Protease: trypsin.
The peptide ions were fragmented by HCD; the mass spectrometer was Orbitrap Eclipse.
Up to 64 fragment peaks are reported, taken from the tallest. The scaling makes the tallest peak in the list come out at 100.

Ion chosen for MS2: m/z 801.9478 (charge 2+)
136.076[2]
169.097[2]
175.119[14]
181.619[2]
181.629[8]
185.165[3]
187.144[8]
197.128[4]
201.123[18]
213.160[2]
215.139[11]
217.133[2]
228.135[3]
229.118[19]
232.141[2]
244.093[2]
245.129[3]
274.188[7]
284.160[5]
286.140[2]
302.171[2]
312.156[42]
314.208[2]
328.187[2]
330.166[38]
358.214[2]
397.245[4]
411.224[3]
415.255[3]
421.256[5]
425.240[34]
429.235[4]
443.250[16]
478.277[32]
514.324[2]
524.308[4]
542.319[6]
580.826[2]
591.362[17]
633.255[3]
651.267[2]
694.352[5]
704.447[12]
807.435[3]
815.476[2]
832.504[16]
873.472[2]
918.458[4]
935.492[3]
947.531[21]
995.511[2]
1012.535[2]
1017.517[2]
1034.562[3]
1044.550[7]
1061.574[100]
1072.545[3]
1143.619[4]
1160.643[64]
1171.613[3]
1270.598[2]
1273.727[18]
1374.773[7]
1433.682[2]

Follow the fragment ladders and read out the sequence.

The precursor is at m/z 801.9478, its charge is 2+, and its neutral mass is 1601.881 Da.

The y ions, taken from the C-terminus, build up from water plus a proton (19.018):
y1 175.119: +156.101 = R
y2 274.188: +99.069 = V
y3 421.256: +147.068 = F
y4 478.277: +57.021 = G
y5 591.362: +113.085 = L/I
y6 704.447: +113.085 = L/I
y7 832.504: +128.057 = Q
y8 947.531: +115.027 = D
y9 1061.574: +114.043 = N
y10 1160.643: +99.069 = V
y11 1273.727: +113.084 = L/I
y12 1374.773: +101.046 = T
From the end of the y ladder to the whole peptide (MH+): 228.12 = possibly D + L/I, or E + V (order not shown)

Series: b; read from: N-terminus; start: a proton (1.007):
b2 229.118: +228.111 = possibly D + L/I, or E + V, or M + P (order not shown)
b3 330.166: +101.048 = T
b4 443.250: +113.084 = L/I
b5 542.319: +99.069 = V
b(n) 1012.535: +470.216 = an unassigned stretch

Together the steps give [gap 228.111]TLVNDQLLGFVR, with each open stretch written as its mass. L stands for leucine or isoleucine, which have the same mass.

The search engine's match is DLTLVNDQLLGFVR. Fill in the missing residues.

The gap of 228.111 is DL, calculated 228.111.
The whole peptide comes to 1601.878 Da, against 1601.881 measured.

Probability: 0.99
Fragment assignments:
y1 175.119
y2 274.188
y3 421.256
y4 478.277
y5 591.362
y6 704.447
y7 832.504
y8 947.531
y9 1061.574
y10 1160.643
y10²⁺ 580.826
y11 1273.727
y12 1374.773
b2 229.118
b3 330.166
b4 443.250
b5 542.319
b9 1012.535
y7-NH3 815.476
y9-NH3 1044.550
y10-NH3 1143.619
b3-H2O 312.156
b4-H2O 425.240
b5-H2O 524.308
b9-NH3 995.511
a2 201.123
a3 302.171
a4 415.255
a5 514.324
int. LV-CO 185.165
int. LT-CO 187.144
int. LT-H2O 197.128
int. LV 213.160
int. LT 215.139
int. TLV 314.208
Further peaks fit a co-eluting peptide: QDGQLLVAGSEDGVVQLFDISGR (3+, m/z 801.75): y2 232.141, b2 244.093, y6 694.352, y7 807.435, y8 935.492, y9 1034.562, b13 1270.598